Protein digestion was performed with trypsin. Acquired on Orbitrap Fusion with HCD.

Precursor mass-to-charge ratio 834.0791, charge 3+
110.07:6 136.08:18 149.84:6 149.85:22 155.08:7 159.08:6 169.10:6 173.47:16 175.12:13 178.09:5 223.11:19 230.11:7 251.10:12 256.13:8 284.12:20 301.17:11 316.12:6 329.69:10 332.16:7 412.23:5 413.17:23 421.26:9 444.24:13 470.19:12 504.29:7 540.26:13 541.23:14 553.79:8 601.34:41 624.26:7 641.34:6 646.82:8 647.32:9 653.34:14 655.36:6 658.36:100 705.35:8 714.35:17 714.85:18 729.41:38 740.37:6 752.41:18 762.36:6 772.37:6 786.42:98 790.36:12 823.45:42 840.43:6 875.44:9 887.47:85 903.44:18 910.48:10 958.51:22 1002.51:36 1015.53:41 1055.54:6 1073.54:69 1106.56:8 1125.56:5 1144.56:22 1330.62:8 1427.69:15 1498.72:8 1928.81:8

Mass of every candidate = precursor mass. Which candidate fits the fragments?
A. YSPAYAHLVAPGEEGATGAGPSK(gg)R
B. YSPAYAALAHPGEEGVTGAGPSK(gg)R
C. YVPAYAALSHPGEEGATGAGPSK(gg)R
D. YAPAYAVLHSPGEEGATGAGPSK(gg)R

The peptide is YSPAYAHLVAPGEEGATGAGPSK(gg)R (A). Matches among the b and y ions: 23 for A, 12 for B, 17 for C and 18 for D.

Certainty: very high
Matched peaks:
  110.07 H immonium
  136.08 Y immonium
  155.08 internal-PG
  159.08 internal-TG
  169.10 internal-PA
  175.12 y1
  223.11 a2
  230.11 internal-GAT
  251.10 b2
  256.13 internal-SPA
  284.12 internal-PGE
  301.17 y4++
  316.12 internal-GEE
  329.69 y5++
  332.16 internal-PAY
  413.17 internal-PGEE
  421.26 internal-AHLV
  444.24 y8++
  470.19 internal-PGEEG
  504.29 y3
  540.26 internal-PAYAH
  541.23 internal-PGEEGA
  601.34 y4
  641.34 y5-NH3
  658.36 y5
  705.35 y14-H2O++
  714.35 y14++
  714.85 y14++ 13C
  729.41 y6
  762.36 a7
  786.42 y7
  790.36 b7
  875.44 a8
  887.47 y8
  903.44 b8
  958.51 y9
  1002.51 b9
  1015.53 y10
  1055.54 b10-H2O
  1073.54 b10
  1125.56 y22++
  1144.56 y11
  1330.62 y13
  1427.69 y14
  1498.72 y15